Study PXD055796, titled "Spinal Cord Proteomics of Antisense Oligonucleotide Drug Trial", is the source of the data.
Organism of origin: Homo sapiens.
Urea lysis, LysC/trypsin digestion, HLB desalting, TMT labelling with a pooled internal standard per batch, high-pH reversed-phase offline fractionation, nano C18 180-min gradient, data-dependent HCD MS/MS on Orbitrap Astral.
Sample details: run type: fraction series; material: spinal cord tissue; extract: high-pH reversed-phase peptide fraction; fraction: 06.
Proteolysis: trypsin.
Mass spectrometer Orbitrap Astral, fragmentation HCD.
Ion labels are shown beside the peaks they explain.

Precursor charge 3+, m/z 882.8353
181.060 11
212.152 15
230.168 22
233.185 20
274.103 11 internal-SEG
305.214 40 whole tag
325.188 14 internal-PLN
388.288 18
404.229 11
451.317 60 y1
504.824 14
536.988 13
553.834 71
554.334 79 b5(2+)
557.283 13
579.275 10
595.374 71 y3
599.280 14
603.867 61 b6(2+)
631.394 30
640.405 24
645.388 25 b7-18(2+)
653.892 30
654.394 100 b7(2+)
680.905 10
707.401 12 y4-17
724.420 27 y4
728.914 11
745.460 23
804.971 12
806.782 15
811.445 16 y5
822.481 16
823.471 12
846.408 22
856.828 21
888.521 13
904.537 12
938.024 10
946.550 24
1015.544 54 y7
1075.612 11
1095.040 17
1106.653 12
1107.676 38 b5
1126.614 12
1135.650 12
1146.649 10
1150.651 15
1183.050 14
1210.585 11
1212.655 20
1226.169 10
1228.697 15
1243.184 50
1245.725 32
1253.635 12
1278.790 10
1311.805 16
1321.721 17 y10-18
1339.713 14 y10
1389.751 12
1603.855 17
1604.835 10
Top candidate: [TMTpro]-SK[TMTpro]PADVTPLNGFSEGSK[TMTpro], 99%
PTMs: a TMTpro tag on the N-terminus, a TMTpro tag on K2 and a TMTpro tag on K17
Calculated monoisotopic mass: 2645.4846 Da
Intensity explained: 43%
Source protein: Microtubule-associated protein 1B (MAP1B, P46821)
Protein's organism: Homo sapiens
Observed mass: 2645.484 Da
Specificity: one end was not made by the enzyme